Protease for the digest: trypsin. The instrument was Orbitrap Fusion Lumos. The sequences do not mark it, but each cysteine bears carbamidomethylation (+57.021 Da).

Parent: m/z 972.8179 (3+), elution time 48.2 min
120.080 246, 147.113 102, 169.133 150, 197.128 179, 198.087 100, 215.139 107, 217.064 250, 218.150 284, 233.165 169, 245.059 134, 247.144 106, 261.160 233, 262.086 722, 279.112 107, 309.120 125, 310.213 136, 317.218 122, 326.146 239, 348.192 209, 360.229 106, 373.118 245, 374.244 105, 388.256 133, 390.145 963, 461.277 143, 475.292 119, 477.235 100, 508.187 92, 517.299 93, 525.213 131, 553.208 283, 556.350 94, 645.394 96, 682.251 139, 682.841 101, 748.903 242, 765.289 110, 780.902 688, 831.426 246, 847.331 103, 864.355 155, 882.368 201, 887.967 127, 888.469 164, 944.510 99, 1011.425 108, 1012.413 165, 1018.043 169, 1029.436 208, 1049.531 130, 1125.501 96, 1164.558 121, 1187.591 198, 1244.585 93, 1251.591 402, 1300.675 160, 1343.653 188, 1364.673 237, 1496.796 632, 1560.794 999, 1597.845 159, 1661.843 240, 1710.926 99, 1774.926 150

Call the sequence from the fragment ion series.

With a charge of 3+, the precursor at m/z 972.8179 amounts to 2915.432 Da as a neutral molecule.

From the C-terminus, the y series, with water plus one proton (19.018) as its origin:
y1 147.113: +128.095 = K
y2 218.150: +71.037 = A
y3 317.218: +99.068 = V
y4 388.256: +71.038 = A
y5 517.299: +129.043 = E
y6 645.394: +128.095 = K
y? 1049.531: +404.137 = residues not identified by this step
y? 1164.558: +115.027 = D
y? 1251.591: +87.033 = S
y? 1364.673: +113.082 = L/I
y? 1560.794: +196.121 = a gap that could be P + V
y? 1661.843: +101.049 = T
y? 1774.926: +113.083 = L/I
Delta (MH+ - last y): 1141.51 = residues not identified by this step

In the b series, reading runs from the N-terminus and begins at a proton (1.007):
b2 262.086: +261.079 = a gap that could be C(+57.02) + T, or M(+15.99) + N
b3 390.145: +128.059 = Q
b4 553.208: +163.063 = Y
b5 682.251: +129.043 = E
b7 882.368: +200.117 = a gap that could be L/I + S, or T + V
b8 1029.436: +147.068 = F

The complement of y 1774.926 lies 113.08 from b 1029.436: L/I

Together the steps give <gap 261.079>QYE<gap 200.117>FLLT<gap 196.121>LSD<gap 404.137>KEAVAK, with each open stretch written as its mass. L is written for L/I.

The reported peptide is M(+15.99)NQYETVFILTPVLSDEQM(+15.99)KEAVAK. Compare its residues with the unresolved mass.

M(+15.99)N accounts for the 261.079 gap (calc. 261.078).
TV accounts for the 200.117 gap (calc. 200.116).
PV accounts for the 196.121 gap (calc. 196.121).
EQM(+15.99) accounts for the 404.137 gap (calc. 404.137).
Whole peptide: calculated 2915.430 Da, measured 2915.432.

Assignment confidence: near certain, 99%
Assigned peaks:
120.080 → immonium F
147.113 → y1
169.133 → int. PV-CO
197.128 → int. PV
198.087 → b2-CH4SO
215.139 → int. LT
218.150 → y2
233.165 → int. FI-CO
245.059 → b2-NH3
247.144 → int. VF
261.160 → int. FI
262.086 → b2
310.213 → int. PVL
317.218 → y3
326.146 → b3-CH4SO
348.192 → int. TVF
360.229 → int. VFI
373.118 → b3-NH3
374.244 → int. FIL
388.256 → y4
390.145 → b3
461.277 → int. TVFI
475.292 → int. FILT
477.235 → int. ETVF
517.299 → y5
525.213 → a4
553.208 → b4
645.394 → y6
682.251 → b5
682.841 → y12++
748.903 → y14-CH4SO++
765.289 → b6-H2O
780.902 → y14++
831.426 → y15++
864.355 → b7-H2O
882.368 → b7
887.967 → y16++
888.469 → y16++ iso1
944.510 → y17++
1011.425 → b8-H2O
1012.413 → b8-NH3
1018.043 → y18++
1029.436 → b8
1049.531 → y9
1125.501 → b9-NH3
1164.558 → y10
1187.591 → y11-CH4SO
1251.591 → y11
1300.675 → y12-CH4SO
1364.673 → y12
1496.796 → y14-CH4SO
1560.794 → y14
1597.845 → y15-CH4SO
1661.843 → y15
1710.926 → y16-CH4SO
1774.926 → y16